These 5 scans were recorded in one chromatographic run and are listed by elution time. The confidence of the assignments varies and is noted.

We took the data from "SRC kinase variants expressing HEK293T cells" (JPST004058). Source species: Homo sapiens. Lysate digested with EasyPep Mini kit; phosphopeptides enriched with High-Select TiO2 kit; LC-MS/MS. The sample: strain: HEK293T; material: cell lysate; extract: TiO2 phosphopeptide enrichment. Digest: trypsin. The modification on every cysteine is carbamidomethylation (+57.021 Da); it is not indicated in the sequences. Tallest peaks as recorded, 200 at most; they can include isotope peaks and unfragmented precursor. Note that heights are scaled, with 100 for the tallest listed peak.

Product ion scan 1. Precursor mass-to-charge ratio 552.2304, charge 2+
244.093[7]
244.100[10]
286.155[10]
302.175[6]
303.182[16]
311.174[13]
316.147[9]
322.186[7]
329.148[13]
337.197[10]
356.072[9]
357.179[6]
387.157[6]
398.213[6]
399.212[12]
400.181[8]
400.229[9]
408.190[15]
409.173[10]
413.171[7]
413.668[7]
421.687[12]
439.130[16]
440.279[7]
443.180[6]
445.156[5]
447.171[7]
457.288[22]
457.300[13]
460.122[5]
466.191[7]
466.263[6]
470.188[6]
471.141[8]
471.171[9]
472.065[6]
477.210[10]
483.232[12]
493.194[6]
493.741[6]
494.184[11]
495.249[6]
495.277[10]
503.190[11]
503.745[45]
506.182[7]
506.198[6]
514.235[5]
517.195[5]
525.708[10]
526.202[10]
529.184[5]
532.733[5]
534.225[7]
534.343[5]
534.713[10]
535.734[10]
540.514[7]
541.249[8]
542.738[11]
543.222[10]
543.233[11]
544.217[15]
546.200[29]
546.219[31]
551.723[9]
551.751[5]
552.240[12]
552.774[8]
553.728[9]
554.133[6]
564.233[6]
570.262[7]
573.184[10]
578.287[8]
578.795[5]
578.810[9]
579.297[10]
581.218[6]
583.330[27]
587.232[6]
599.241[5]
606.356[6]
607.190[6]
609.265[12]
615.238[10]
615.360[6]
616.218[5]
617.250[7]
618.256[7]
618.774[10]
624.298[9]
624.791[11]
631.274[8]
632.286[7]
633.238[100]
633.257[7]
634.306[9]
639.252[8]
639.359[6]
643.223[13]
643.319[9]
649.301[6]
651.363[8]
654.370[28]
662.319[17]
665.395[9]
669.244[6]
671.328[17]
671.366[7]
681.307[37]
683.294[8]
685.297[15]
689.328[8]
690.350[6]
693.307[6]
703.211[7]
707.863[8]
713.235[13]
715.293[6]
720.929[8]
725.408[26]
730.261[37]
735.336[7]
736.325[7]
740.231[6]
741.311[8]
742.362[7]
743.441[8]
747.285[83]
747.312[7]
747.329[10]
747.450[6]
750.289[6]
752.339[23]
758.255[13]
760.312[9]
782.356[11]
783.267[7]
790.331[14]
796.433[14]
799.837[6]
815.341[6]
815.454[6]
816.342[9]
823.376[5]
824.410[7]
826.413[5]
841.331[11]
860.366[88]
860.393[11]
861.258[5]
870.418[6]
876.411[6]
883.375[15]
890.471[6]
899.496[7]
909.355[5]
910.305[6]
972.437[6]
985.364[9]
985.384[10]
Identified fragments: b2 244.093; y2-NH3 286.155; y2 303.182; b3 357.179; y6-H2O++ 421.687; y3-NH3 529.184; precursor-H2O++ 543.222; y3 546.200; y4-H2O 615.238; y4-NH3 616.218; y4 633.238; y5-NH3 730.261; y5 747.285; b6-H2O 783.267; y6 860.366
Proposed peptide: ENLNSY(ph)QR
Match confidence: high
Competing matches: n/a
Precursor mass error: +1.6 ppm | Share of listed intensity explained: 23% | Species: Homo sapiens

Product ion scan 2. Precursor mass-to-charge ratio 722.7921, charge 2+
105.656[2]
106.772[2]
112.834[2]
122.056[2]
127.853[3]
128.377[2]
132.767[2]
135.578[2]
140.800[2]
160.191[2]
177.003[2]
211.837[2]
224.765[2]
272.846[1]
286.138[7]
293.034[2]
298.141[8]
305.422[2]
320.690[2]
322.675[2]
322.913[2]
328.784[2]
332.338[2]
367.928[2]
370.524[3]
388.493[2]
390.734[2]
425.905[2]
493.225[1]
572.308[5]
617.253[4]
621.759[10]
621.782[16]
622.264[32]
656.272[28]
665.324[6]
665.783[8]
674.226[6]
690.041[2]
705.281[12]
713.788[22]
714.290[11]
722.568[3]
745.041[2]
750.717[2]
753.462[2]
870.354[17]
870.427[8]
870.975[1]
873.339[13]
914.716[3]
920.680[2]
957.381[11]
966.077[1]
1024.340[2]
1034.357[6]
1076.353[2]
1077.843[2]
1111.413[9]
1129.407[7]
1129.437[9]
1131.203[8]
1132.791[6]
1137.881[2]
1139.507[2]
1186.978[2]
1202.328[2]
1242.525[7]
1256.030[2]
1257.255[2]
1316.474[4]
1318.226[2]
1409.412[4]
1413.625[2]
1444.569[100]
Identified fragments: internal LGD 286.138; b3-H2O 298.141; y11++ 621.759; y12-H2O++ 656.272; precursor-H2O++ 713.788; precursor-H2O++ isotope 714.290; y7 870.354; y8 957.381; y10-H2O 1111.413; y10 1129.437; y11 1242.525
Proposed peptide: DSLGDSGY(ph)ASQHK
Match confidence: high
Competing matches: n/a
Precursor mass error: +2.0 ppm | Share of listed intensity explained: 30% | Species: Homo sapiens

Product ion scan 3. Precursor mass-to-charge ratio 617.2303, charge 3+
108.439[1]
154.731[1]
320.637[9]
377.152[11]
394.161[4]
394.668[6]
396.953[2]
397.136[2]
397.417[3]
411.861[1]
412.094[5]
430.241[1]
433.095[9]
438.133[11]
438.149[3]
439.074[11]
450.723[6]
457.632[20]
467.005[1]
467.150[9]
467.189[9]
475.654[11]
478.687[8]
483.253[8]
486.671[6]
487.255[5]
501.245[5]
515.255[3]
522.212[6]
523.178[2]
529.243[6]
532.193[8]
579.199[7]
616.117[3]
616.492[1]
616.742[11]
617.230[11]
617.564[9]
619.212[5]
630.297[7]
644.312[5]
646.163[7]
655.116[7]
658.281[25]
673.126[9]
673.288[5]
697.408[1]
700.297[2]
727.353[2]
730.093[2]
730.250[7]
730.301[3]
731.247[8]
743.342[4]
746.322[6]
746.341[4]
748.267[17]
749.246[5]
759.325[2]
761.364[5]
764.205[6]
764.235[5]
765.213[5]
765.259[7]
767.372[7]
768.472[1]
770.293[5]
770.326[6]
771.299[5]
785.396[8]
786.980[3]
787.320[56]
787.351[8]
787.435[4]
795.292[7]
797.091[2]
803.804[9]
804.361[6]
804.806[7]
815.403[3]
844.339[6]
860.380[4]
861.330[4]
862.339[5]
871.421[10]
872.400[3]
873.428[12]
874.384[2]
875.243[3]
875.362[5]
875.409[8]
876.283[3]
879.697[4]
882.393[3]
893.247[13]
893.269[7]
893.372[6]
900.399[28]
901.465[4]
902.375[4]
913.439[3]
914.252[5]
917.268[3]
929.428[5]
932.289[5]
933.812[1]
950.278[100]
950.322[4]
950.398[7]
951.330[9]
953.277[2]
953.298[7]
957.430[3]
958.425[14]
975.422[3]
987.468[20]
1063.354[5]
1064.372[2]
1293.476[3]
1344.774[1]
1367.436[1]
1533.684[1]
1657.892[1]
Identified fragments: b5-H2O++ 320.637; b6++ 394.161; y5-H2O++ 438.133; y7-H2O++ 523.178; b4 529.243; y7++ 532.193; precursor+++ 617.230; precursor+++ isotope 617.564; b5 658.281; internal GEY(ph)Y(ph) 673.126; a6 759.325; y4 764.205; y4 isotope 765.213; b6-NH3 770.293; b6 787.320; y11-NH3++ 795.292; y11++ 803.804; y5-H2O 875.243; b7-H2O 882.393; y5 893.247; b7 900.399; a8 929.428; y6 950.278; b8 957.430; y7 1063.354
Proposed peptide: DQREEELGEY(ph)Y(ph)MK
Match confidence: very high
Competing matches: n/a
Precursor mass error: +0.7 ppm | Share of listed intensity explained: 39% | Species: Homo sapiens

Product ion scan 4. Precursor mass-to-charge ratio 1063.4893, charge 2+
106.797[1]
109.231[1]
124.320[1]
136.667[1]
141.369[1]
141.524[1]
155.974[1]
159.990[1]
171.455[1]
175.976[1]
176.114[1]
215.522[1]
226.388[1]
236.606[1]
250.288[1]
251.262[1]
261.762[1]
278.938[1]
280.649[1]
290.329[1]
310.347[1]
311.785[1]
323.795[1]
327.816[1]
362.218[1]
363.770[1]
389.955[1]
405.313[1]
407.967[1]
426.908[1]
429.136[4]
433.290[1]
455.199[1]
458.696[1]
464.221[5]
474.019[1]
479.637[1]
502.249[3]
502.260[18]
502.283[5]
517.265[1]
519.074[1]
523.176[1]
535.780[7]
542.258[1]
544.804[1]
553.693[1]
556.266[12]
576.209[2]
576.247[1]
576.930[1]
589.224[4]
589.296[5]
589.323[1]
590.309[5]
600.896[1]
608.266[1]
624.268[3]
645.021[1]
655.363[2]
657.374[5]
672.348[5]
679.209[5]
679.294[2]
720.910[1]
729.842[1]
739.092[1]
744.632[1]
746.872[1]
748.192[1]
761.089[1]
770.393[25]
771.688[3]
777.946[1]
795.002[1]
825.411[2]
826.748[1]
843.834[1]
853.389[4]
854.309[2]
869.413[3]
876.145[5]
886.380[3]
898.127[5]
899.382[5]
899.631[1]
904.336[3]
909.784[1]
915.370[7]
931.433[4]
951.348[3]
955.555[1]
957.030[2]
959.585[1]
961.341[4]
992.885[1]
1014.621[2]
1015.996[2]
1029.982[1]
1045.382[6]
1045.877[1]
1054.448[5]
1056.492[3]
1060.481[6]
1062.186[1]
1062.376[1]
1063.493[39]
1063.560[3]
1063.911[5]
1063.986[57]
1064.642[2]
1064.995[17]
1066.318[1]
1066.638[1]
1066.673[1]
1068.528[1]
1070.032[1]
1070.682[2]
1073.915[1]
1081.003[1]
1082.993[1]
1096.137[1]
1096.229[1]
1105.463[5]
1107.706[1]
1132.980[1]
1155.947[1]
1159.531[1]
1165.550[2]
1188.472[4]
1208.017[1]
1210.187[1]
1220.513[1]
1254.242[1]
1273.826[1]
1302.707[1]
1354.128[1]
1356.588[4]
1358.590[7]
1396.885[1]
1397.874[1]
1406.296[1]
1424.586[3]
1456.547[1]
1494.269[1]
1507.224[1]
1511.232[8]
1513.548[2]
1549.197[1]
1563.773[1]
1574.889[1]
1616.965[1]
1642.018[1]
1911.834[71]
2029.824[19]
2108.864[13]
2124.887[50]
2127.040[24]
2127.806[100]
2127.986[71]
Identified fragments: y4 502.260; y5 589.296; b6 655.363; b7 770.393; y15-NH3++ 899.382; precursor++ 1063.493; precursor++ isotope 1063.986; y9 1188.472; y11 1356.588; b12 1424.586; y16 1911.834
Proposed peptide: TLPETLDPAEY(ph)NISPETR
Match confidence: high
Competing matches: n/a
Precursor mass error: +1.1 ppm | Share of listed intensity explained: 30% | Species: Homo sapiens

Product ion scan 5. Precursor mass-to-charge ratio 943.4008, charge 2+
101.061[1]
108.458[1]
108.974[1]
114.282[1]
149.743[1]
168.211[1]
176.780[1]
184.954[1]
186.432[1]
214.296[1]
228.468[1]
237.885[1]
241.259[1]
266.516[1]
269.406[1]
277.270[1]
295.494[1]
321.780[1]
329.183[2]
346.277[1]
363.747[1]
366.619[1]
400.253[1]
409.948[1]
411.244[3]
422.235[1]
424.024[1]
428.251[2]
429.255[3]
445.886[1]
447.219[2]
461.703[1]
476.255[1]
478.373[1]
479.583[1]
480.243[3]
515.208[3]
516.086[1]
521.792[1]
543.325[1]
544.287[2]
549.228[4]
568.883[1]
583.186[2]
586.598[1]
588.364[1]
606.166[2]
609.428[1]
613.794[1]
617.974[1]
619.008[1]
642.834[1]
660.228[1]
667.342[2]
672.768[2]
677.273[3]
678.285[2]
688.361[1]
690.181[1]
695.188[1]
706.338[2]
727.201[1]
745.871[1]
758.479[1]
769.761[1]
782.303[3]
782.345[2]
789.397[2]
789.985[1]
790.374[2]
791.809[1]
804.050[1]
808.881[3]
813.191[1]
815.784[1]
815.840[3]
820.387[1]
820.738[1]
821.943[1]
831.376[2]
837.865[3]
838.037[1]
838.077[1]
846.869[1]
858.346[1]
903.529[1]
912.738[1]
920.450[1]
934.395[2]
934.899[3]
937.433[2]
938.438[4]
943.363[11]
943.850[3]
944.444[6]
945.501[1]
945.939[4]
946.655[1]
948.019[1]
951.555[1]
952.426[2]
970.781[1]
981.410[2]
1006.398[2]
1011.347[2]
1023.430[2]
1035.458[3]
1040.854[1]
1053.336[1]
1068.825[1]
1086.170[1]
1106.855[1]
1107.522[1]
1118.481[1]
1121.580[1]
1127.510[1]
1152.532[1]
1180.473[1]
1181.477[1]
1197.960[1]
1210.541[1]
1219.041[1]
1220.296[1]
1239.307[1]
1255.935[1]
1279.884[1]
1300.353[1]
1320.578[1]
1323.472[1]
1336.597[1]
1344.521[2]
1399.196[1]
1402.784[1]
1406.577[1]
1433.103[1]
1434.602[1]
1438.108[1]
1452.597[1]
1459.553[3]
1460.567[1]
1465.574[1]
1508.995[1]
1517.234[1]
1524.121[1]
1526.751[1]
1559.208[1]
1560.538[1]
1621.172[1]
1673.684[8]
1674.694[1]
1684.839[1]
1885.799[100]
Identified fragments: b4 329.183; a5 400.253; b5 428.251; y5 549.228; y6 677.273; b7 706.338; y7 790.374; y14++ 858.346; precursor-H2O++ 934.395; precursor-NH3++ 934.899; y8 937.433; y9 1180.473; y9 isotope 1181.477; b11-NH3 1320.578; b12-H2O 1434.602; b12 1452.597; precursor 1885.799
Proposed peptide: LGSAVDYY(ph)FIQDDGSR
Match confidence: moderate
Competing matches: LGSAVDY(ph)YFIQDDGSR - very low
Same sequence; the site is what is uncertain.
Species: Homo sapiens